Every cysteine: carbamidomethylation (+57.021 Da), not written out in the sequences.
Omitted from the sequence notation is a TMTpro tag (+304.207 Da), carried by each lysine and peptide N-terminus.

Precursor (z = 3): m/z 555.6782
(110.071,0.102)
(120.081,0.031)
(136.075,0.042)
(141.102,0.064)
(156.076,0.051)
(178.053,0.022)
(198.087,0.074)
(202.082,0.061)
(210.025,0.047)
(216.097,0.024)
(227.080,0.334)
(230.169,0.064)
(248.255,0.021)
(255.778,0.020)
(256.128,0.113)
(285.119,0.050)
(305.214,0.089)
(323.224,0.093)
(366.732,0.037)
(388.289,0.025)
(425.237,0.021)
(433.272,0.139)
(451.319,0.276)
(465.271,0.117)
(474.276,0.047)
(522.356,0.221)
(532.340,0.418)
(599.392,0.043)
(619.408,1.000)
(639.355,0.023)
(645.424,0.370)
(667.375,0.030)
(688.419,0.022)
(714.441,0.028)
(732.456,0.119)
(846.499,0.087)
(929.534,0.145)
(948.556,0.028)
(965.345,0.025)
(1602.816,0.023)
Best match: QVLSNTVPAK [confident, 99%]
Modifications: only the fixed ones; Share of listed intensity explained: 67%; Cleavages seen: 8 of 9; Species: Bos taurus; Measured neutral mass: 1664.013 Da; Order not shown by the fragments: T6-V7
Assignments: 198.09 int. NT-H2O | 202.08 int. SN | 216.10 int. NT | 305.21 tag ion | 433.27 b1 | 451.32 y1 | 522.36 y2 | 532.34 b2 | 619.41 y3 | 645.42 b3 | 714.44 b4-H2O | 732.46 b4 | 846.50 b5 | 929.53 b6-H2O

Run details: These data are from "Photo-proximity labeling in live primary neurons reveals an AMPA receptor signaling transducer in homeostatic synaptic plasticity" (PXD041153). The sample was taken from Rattus norvegicus. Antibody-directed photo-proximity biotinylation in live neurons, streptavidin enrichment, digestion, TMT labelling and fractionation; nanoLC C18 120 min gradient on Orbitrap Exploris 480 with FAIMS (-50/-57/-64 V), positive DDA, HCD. Sample conditions: material: primary neurons. The sample was digested using trypsin. MS used: Orbitrap Exploris 480. Charge deconvolution was applied to those fragments whose charge was readable.